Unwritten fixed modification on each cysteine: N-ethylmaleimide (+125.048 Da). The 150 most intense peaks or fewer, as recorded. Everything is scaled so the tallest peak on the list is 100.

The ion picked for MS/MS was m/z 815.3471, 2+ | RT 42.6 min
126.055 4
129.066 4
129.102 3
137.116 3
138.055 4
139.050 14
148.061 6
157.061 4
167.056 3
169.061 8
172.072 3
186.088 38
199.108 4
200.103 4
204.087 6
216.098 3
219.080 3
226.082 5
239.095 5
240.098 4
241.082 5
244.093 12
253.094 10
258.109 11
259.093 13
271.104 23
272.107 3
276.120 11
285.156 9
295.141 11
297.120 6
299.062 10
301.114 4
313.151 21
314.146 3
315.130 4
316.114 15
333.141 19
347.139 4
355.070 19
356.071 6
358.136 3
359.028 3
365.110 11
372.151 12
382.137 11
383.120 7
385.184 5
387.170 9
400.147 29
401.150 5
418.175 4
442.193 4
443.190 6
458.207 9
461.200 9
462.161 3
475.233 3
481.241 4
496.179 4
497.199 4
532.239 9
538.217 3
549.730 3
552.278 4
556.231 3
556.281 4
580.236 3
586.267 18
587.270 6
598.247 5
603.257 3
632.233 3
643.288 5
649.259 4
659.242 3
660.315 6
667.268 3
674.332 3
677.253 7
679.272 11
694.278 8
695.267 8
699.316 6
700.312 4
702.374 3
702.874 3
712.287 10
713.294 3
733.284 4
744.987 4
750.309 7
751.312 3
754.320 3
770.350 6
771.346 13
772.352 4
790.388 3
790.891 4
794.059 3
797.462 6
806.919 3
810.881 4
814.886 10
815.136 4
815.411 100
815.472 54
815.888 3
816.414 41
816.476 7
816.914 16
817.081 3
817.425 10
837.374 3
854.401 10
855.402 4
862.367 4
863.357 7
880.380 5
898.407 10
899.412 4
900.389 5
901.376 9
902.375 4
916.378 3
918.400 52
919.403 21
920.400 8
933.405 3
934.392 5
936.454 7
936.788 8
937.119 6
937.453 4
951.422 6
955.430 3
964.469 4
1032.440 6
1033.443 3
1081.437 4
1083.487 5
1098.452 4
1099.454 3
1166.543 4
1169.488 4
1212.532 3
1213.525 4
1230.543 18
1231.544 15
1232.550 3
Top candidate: not identified

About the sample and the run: Sample source (organism): Drosophila melanogaster. Experimental condition: strain: S2R+; material: cells; silac mix: Hakai knockdown (heavy) vs lacZ control knockdown (light), forward. Enzymatic digestion was performed using trypsin. Note that the data were acquired on Q Exactive Plus with HCD fragmentation.